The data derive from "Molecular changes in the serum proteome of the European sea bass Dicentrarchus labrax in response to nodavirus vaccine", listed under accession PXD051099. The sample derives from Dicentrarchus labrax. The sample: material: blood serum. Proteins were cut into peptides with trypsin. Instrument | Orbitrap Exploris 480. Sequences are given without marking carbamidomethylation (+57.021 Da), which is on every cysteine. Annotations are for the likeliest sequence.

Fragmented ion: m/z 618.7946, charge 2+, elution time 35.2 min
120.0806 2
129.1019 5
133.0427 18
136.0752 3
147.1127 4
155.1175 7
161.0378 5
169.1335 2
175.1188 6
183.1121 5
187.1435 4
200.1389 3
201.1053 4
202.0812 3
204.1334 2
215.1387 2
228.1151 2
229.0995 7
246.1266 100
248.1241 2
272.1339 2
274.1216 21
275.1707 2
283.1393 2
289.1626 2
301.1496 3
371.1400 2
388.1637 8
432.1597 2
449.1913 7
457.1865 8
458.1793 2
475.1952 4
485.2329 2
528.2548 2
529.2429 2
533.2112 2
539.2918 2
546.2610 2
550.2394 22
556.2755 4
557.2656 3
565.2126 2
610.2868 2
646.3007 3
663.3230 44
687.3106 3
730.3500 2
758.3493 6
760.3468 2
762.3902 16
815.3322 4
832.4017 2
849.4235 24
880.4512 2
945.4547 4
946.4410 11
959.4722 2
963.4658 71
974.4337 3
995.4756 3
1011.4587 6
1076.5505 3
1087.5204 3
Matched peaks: 175.12 = y1+ +R, 289.16 = y2+ +N, 449.19 = y3+ +C, 550.24 = y4+ +T, 663.32 = y5+ +L, 762.39 = y6+ +V, 849.42 = y7+ +S, 963.47 = y8+ +N, 1076.55 = y9+ +I, 274.12 = b2+ +CI, 388.16 = b3+ +N, 475.20 = b4+ +S, 272.13 = y2-NH3+, 533.21 = y4-NH3+, 646.30 = y5-NH3+, 832.40 = y7-NH3+, 945.45 = y8-H2O+, 946.44 = y8-NH3+, 371.14 = b3-NH3+, 457.19 = b4-H2O+, 133.04 = a1+, 246.13 = a2+, 610.29 = p-NH3++, 187.14 = internal LT-CO, 202.08 = internal NS, 215.14 = internal LT, 283.14 = internal NSV-H2O, 301.15 = internal NSV
Sequence: CINSVLTCNR (99%)
Modified residues: only the fixed ones; Chemical formula: C48H85N17O17S2; Error: -0.3 ppm; Intensity explained: 78%; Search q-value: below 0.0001; Precursor neutral mass: 1235.575 Da; Order taken from the database: none